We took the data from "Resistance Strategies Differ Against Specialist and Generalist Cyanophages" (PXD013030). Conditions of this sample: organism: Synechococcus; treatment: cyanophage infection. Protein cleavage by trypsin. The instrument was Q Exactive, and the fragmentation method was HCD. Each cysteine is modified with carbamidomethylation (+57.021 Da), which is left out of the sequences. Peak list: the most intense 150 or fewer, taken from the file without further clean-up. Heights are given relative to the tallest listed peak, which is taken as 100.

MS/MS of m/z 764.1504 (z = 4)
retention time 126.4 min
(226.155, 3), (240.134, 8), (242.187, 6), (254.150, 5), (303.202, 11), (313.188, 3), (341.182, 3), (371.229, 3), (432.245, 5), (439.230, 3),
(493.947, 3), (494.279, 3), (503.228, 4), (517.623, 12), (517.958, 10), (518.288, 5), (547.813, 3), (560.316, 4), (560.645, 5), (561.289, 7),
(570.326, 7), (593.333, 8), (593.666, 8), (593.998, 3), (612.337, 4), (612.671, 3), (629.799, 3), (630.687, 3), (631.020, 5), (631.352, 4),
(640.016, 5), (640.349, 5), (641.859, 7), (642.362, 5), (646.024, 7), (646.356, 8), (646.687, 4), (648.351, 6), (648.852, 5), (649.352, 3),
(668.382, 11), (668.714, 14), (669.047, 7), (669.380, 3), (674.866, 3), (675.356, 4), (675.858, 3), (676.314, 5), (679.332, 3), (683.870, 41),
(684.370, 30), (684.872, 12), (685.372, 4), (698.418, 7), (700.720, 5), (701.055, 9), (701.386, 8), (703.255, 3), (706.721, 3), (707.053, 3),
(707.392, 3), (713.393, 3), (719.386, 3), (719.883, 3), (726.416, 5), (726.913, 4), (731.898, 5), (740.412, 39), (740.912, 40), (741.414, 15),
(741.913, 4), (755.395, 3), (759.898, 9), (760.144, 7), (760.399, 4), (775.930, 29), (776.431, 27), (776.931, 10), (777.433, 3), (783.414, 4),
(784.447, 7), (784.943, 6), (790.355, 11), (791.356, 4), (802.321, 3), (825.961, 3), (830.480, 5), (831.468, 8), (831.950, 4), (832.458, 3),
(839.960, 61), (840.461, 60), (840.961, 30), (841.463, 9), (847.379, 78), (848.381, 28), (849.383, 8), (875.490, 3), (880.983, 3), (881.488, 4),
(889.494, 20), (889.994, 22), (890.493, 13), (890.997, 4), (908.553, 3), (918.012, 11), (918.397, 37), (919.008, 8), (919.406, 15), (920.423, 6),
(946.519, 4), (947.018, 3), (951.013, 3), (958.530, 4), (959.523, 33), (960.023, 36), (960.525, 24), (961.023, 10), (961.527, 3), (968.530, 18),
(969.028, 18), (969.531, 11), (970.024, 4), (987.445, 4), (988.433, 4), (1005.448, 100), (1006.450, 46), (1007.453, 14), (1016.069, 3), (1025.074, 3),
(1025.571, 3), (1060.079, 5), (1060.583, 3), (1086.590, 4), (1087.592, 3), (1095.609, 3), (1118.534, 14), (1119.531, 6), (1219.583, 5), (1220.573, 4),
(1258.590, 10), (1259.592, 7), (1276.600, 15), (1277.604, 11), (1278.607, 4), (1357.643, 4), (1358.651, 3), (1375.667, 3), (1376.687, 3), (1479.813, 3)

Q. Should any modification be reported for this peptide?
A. None.

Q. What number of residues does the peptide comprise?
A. Residues: 30.

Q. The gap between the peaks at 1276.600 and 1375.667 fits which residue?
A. The gap equals 99.067 and corresponds to valine (V), which has a residue mass of 99.068.

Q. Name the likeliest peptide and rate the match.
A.
#1 IKEQAKPIADSNAIAQVGTISAGNDEEVGK (prob. 0.99)

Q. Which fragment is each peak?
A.
303.202,y3+
432.245,y4+
561.289,y5+
676.314,y6+
790.355,y7+
847.379,y8+
1005.448,y10+
503.228,y10++
1118.534,y11+
1219.583,y12+
1276.600,y13+
1375.667,y14+
242.187,b2+
371.229,b3+
570.326,b5+
698.418,b6+
908.553,b8+
547.813,b10++
648.351,b12++
683.870,b13++
1479.813,b14+
740.412,b14++
493.947,b14+++
775.930,b15++
517.623,b15+++
839.960,b16++
889.494,b17++
593.333,b17+++
918.012,b18++
612.337,b18+++
968.530,b19++
646.024,b19+++
1025.074,b20++
987.445,y10-H2O+
1258.590,y13-H2O+
629.799,y13-H2O++
679.332,y14-H2O++
674.866,b13-H2O++
675.356,b13-NH3++
731.898,b14-NH3++
880.983,b17-NH3++
959.523,b19-H2O++
1016.069,b20-H2O++
1060.079,b21-NH3++
759.898,parent-NH3++++
226.155,KP internal
313.188,IAQ internal
494.279,b14+++ iso1
517.958,b15+++ iso1
518.288,b15+++ iso2
593.666,b17+++ iso1
593.998,b17+++ iso2
612.671,b18+++ iso1
646.356,b19+++ iso1
646.687,b19+++ iso2
648.852,b12++ iso1
649.352,b12++ iso2
675.858,b13-NH3++ iso1
684.370,b13++ iso1
684.872,b13++ iso2
685.372,b13++ iso3
740.912,b14++ iso1
741.414,b14++ iso2
741.913,b14++ iso3
760.144,parent-NH3++++ iso1
760.399,parent-NH3++++ iso2
776.431,b15++ iso1
776.931,b15++ iso2
777.433,b15++ iso3
791.356,y7+ iso1
840.461,b16++ iso1
840.961,b16++ iso2
841.463,b16++ iso3
848.381,y8+ iso1
849.383,y8+ iso2
881.488,b17-NH3++ iso1
889.994,b17++ iso1
890.493,b17++ iso2
890.997,b17++ iso3
960.023,b19-H2O++ iso1
960.525,b19-H2O++ iso2
961.023,b19-H2O++ iso3
969.028,b19++ iso1
969.531,b19++ iso2
970.024,b19++ iso3
1006.450,y10+ iso1
1007.453,y10+ iso2
1025.571,b20++ iso1
1060.583,b21-NH3++ iso1
1119.531,y11+ iso1
1259.592,y13-H2O+ iso1
1277.604,y13+ iso1
1278.607,y13+ iso2